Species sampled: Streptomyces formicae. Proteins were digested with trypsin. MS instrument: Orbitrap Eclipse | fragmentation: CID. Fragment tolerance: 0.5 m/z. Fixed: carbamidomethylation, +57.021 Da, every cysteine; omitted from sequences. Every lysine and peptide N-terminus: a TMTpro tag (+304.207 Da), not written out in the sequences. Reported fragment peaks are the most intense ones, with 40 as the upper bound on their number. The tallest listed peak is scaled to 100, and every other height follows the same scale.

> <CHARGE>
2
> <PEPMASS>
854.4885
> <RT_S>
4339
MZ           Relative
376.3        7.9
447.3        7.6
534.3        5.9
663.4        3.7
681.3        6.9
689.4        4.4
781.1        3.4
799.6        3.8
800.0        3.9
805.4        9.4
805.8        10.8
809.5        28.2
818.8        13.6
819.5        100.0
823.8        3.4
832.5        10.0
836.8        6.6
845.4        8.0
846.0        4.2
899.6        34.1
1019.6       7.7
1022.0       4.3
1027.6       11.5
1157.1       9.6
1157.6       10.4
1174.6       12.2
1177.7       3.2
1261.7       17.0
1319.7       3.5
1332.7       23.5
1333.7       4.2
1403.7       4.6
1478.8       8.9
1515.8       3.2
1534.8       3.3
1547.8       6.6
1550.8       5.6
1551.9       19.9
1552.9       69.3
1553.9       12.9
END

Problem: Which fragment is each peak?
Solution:
mz,ion
689.4,y7
899.6,y9
1027.6,y10
1174.6,y11
1261.7,y12
1332.7,y13
376.3,b1
447.3,b2
534.3,b3
681.3,b4
809.5,b5
1019.6,b7
1177.7,b9
1319.7,b11
1157.6,y11-NH3
663.4,b4-H2O
1403.7,b12-NH3
1515.8,b13-H2O
845.4,precursor-H2O++
1333.7,y13 13C

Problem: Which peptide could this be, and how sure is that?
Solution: AASFQPLGTAATIR (99%)

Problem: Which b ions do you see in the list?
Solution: b1, b2, b3, b4, b5, b7, b9 and b11.

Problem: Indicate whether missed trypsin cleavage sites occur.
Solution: No, none.

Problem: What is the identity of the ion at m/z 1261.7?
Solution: The identity of the m/z 1261.7 peak is y12: the last 12 residues (SFQPLGTAATIR), charge 1+.

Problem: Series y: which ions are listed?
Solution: y7, y9, y10, y11, y12 and y13.